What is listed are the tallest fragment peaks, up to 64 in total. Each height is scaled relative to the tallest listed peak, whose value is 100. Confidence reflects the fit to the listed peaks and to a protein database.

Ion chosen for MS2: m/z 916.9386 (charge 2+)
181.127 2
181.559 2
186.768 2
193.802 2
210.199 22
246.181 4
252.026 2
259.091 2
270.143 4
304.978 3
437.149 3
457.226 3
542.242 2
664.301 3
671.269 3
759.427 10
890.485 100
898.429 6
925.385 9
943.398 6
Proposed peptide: TFM(+15.99)DSFTPVKTAESQK [toss-up, 55%]
Neutral mass: 1831.863 Da
Peaks accounted for:
y8: 890.485
b8-18: 925.385
b8: 943.398

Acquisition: The sample analysed here came from Bacillus subtilis subsp. subtilis str. 168. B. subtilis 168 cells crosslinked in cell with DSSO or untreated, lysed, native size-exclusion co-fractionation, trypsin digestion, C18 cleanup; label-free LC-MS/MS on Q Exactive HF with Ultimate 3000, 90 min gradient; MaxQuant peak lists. Conditions of this sample: strain: 168. Digestion was done with trypsin.